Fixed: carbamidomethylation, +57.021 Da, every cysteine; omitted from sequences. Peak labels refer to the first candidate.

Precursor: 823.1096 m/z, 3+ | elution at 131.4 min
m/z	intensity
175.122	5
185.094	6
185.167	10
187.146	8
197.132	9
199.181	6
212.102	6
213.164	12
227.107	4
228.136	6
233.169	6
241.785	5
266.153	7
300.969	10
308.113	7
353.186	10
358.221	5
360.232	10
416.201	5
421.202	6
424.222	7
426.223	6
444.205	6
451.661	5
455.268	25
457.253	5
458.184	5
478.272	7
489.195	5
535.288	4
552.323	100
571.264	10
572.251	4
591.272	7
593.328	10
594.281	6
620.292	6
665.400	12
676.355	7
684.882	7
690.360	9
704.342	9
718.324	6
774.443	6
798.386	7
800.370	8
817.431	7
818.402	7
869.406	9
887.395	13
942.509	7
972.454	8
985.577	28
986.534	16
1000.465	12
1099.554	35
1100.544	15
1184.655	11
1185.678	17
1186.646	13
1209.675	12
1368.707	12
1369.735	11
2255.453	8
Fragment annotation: 185.167 -> a2, 213.164 -> b2, 228.136 -> y4 2+, 455.268 -> y4, 535.288 -> y5-NH3, 552.323 -> y5, 665.400 -> y6, 676.355 -> y12-NH3 2+, 684.882 -> y12 2+, 798.386 -> b8, 817.431 -> prec-NH3 3+, 1000.465 -> b10, 1099.554 -> b11, 1184.655 -> y10, 1368.707 -> y12
Best hit: VISPTGNEAMVPSVCFLIPPPNK
Match confidence: very likely, 90%
Mods: only the fixed ones
Molecular formula: C111H179N27O32S2
Mass error: +17.0 ppm
Intensity explained: 40%
From protein: Microtubule-actin cross-linking factor 1, isoforms 1/2/3/4/5 (MACF1, Q9UPN3)
Species: Homo sapiens

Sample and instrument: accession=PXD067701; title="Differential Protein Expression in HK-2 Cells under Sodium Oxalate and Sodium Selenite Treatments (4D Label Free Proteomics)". Source species: Homo sapiens. Sample details: strain: HK-2; material: cells; treatment: sodium oxalate. Peptides were produced with trypsin as the protease. How were the spectra acquired? On Q Exactive, using HCD.